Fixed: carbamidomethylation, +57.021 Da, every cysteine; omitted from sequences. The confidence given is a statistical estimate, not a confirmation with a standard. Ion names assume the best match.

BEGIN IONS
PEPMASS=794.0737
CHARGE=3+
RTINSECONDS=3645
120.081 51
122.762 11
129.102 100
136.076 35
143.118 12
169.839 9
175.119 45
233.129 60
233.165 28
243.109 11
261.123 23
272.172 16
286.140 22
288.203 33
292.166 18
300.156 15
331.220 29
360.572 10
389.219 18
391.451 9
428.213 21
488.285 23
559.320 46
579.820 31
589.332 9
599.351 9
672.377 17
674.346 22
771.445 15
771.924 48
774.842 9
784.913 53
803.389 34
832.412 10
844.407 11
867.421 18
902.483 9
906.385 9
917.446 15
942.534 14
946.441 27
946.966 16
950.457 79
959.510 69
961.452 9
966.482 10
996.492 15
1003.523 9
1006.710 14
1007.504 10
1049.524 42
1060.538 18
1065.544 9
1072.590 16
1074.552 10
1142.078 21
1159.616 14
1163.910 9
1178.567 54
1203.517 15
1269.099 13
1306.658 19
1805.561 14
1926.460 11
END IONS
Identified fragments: 120.081: immonium F, 136.076: immonium Y, 175.119: y1, 233.129: a2, 243.109: b2-18, 261.123: b2, 288.203: y2, 292.166: internal YK, 389.219: b3, 488.285: b4, 559.320: y5, 589.332: b5, 674.346: y6, 803.389: y7, 832.412: b7, 946.966: b16^2, 950.457: y8, 961.452: b8, 996.492: y17^2, 1049.524: y9, 1060.538: y18^2, 1074.552: b9, 1142.078: y19^2, 1178.567: y10, 1306.658: y11
Sequences that fit:
#1 PYKVTQDELKEVFEDAAEIR (0.99)
Elemental formula: C106H166N26O36
Calculated monoisotopic mass: 2379.1958 Da
Mass error: +1.5 ppm
Intensity explained: 48%
Bonds covered: 17 of 19
From protein: Nucleolin (NCL, P19338)
Species: Homo sapiens
Precursor neutral mass: 2379.199 Da
Order not shown by the fragments: Q6-D7, A17-E18

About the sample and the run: The sample derives from Homo sapiens. The sample: clinical group: histologically normal; time: fetal; material: testis; extract: basic reversed-phase peptide fractionation; method: basic reversed-phase fractionation, LTQ Orbitrap Elite; fraction: 01. Fragmentation was done with HCD.